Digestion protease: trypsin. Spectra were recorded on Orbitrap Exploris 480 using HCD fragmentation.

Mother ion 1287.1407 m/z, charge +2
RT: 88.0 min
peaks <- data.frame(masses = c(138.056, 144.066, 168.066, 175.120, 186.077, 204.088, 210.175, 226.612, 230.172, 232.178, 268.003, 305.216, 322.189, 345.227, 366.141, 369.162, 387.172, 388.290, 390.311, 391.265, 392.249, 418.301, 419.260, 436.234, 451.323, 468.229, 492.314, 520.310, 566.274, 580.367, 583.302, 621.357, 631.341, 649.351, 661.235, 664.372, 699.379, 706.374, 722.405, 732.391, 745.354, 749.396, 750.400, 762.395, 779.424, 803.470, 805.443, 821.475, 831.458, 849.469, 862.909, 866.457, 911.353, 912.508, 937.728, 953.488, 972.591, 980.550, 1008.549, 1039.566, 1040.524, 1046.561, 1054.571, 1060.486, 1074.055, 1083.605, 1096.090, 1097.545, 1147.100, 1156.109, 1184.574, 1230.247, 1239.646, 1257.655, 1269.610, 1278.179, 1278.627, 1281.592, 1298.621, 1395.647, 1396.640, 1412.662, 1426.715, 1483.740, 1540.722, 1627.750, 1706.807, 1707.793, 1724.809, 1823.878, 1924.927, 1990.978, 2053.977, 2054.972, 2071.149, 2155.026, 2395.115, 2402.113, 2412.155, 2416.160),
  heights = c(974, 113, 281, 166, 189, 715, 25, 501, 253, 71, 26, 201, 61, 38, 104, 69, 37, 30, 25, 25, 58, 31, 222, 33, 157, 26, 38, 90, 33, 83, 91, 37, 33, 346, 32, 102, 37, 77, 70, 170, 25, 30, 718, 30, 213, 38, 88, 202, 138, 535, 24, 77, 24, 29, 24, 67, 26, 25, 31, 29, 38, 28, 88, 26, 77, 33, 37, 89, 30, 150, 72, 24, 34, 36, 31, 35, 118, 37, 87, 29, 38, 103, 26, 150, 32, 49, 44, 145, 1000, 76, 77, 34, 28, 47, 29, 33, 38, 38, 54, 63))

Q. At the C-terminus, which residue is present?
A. Residue: arginine (R).

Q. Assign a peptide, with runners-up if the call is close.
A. [TMTpro]-NTETVPSQNNSGSSSPVFNFR, 99%

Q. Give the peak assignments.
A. {"175.120": "y1+", "305.216": "intact tag", "322.189": "y2+", "391.265": "a1+", "419.260": "b1+", "436.234": "y3+", "492.314": "a2+", "520.310": "b2+", "566.274": "y4-NH3+", "583.302": "y4+", "621.357": "a3+", "631.341": "b3-H2O+", "649.351": "b3+", "722.405": "a4+", "732.391": "b4-H2O+", "750.400": "b4+", "762.395": "y6-NH3+", "779.424": "y6+", "821.475": "a5+", "831.458": "b5-H2O+", "849.469": "b5+", "862.909": "y16++", "866.457": "y7+", "953.488": "y8+", "1040.524": "y9+", "1097.545": "y10+", "1184.574": "y11+", "1257.655": "b9-H2O+", "1278.627": "prec-NH3++", "1281.592": "y12-NH3+", "1298.621": "y12+", "1395.647": "y13-NH3+", "1396.640": "y13-NH3+ M+1", "1412.662": "y13+", "1540.722": "y14+", "1627.750": "y15+", "1706.807": "y16-H2O+", "1724.809": "y16+", "1823.878": "y17+", "1924.927": "y18+", "1990.978": "b17+", "2053.977": "y19+", "2054.972": "y19+ M+1", "2155.026": "y20+"}

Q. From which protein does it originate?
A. Calmodulin-regulated spectrin-associated protein 3 (Camsap3, Q80VC9), residues 337 to 357.